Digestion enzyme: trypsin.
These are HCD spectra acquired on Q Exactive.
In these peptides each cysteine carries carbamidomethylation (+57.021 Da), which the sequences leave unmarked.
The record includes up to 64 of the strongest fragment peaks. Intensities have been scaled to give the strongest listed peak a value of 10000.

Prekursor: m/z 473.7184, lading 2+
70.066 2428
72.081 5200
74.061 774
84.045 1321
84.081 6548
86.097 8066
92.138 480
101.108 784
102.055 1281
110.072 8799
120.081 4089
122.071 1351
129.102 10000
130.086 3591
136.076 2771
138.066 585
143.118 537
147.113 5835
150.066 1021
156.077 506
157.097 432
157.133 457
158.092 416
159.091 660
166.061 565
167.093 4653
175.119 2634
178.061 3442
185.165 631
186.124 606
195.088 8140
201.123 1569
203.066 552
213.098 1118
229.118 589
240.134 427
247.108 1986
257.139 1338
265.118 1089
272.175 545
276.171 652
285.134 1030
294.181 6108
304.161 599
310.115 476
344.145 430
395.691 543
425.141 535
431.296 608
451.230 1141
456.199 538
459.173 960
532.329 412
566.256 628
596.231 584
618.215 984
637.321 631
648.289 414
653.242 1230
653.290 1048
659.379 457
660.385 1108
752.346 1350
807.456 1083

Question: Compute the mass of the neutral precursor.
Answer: 945.422 Da, from (m/z − 1.00728) × 2.

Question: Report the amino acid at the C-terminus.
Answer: That is lysine (K).

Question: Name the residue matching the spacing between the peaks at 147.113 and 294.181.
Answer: Delta = 147.068; match: phenylalanine (F) (residue mass 147.068).

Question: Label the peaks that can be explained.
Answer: 147.11 [y(1) +K], 294.18 [y(2) +F], 637.32 [y(5) +DLD], 752.35 [y(6) +N[Deamidated]], 195.09 [b(2) +GH], 310.12 [b(3) +N[Deamidated]], 425.14 [b(4) +D], 129.10 [y(1)-H2O], 130.09 [y(1)-NH3], 276.17 [y(2)-H2O], 167.09 [a(2)], 201.12 [int. DL-CO], 229.12 [int. DL], 344.15 [int. N[Deamidated]DL], 459.17 [int. N[Deamidated]DLD], 84.08 [imm. K-NH3], 86.10 [imm. L/I], 101.11 [imm. K], 110.07 [imm. H], 120.08 [imm. F]

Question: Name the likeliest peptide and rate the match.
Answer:
#1 GHN[Deamidated]DLDFK, high, 99%

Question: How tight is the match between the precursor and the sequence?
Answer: Calculated m/z: 473.7169; error: +3.2 ppm.

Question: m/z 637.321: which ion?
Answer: The peak at m/z 637.321 is assigned to y(5), which represents the last 5 residues (DLDFK), charge 1+.

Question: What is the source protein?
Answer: DUF1911 domain-containing protein (Cthe_1196, A3DEP9, Acetivibrio thermocellus), residues 195 to 202 (other genes whose proteins hold it: 2).

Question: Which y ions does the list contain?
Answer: y1, y2, y5 and y6.